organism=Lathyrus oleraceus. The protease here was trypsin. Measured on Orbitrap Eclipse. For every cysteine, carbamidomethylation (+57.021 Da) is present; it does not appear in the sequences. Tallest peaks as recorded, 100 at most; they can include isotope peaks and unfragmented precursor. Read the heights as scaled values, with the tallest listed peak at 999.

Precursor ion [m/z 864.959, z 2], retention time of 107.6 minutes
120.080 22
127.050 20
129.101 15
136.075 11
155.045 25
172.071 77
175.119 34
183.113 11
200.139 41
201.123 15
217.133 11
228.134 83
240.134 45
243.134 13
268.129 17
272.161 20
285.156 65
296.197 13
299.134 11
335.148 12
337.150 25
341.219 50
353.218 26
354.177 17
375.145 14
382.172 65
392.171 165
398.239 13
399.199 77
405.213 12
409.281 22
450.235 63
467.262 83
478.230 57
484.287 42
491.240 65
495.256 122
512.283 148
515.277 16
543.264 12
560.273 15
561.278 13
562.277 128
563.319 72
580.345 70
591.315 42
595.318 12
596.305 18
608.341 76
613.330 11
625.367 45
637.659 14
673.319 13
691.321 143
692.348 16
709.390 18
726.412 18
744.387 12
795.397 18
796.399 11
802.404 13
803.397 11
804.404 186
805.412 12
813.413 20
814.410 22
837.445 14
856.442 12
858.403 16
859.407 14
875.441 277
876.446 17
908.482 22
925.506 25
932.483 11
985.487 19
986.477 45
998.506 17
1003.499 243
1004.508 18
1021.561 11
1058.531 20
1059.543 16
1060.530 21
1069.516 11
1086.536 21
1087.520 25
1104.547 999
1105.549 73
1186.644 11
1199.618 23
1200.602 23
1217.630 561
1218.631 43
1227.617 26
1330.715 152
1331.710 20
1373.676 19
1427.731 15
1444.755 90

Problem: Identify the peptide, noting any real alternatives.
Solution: GNLNLITQALEAVGCR, probability 99%

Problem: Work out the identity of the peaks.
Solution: 155.05 b2-NH3 | 172.07 b2 | 175.12 y1 | 200.14 internal NL-CO | 228.13 internal NL | 243.13 internal LE | 268.13 b3-NH3 | 285.16 b3 | 335.15 y2 | 341.22 internal LNL | 375.15 y3-NH3 | 382.17 b4-NH3 | 392.17 y3 | 399.20 b4 | 484.29 a5 | 491.24 y4 | 495.26 b5-NH3 | 512.28 b5 | 562.28 y5 | 608.34 b6-NH3 | 625.37 b6 | 691.32 y6 | 709.39 b7-NH3 | 726.41 b7 | 804.40 y7 | 805.41 y7 13C | 837.45 b8-NH3 | 856.44 precursor-NH3++ | 875.44 y8 | 876.45 y8 13C | 908.48 b9-NH3 | 925.51 b9 | 985.49 y9-H2O | 986.48 y9-NH3 | 1003.50 y9 | 1004.51 y9 13C | 1021.56 b10-NH3 | 1086.54 y10-H2O | 1087.52 y10-NH3 | 1104.55 y10 | 1105.55 y10 13C | 1199.62 y11-H2O | 1200.60 y11-NH3 | 1217.63 y11 | 1218.63 y11 13C | 1330.72 y12 | 1331.71 y12 13C | 1427.73 y13-NH3 | 1444.76 y13

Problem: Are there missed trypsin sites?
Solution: The peptide contains none.